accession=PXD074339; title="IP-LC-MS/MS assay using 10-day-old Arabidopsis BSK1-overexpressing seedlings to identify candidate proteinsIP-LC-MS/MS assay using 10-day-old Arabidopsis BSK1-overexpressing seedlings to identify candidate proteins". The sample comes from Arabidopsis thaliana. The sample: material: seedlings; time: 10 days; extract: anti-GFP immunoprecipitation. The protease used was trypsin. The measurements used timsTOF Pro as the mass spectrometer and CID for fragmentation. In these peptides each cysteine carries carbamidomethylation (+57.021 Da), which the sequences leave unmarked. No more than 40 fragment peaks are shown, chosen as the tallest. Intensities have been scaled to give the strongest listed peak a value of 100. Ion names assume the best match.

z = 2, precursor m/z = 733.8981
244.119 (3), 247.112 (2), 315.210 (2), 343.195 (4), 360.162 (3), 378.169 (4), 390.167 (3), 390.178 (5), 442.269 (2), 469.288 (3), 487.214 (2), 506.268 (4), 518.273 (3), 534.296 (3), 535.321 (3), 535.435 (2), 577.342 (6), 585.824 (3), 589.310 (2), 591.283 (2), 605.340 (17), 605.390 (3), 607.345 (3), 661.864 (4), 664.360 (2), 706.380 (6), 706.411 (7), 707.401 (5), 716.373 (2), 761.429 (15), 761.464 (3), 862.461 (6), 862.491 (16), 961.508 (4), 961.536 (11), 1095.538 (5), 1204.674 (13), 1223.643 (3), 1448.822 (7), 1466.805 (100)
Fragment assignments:
535.321	y4
664.360	y5
761.429	y6
862.461	y7
961.536	y8
1204.674	y10
378.169	b3
506.268	b4
605.340	b5
706.380	b6
1095.538	b9
1223.643	b10
360.162	b3-H2O
577.342	a5
1466.805	prec
390.167	internal-PEY
442.269	internal-VDKV
Peptide: YVDKVTPEYKPK - 99%
Mods: none; Calculated monoisotopic mass: 1465.7817 Da; Precursor error: -0.0 ppm; Backbone bonds with an ion: 9 of 11; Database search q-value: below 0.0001; Precursor neutral mass: 1465.782 Da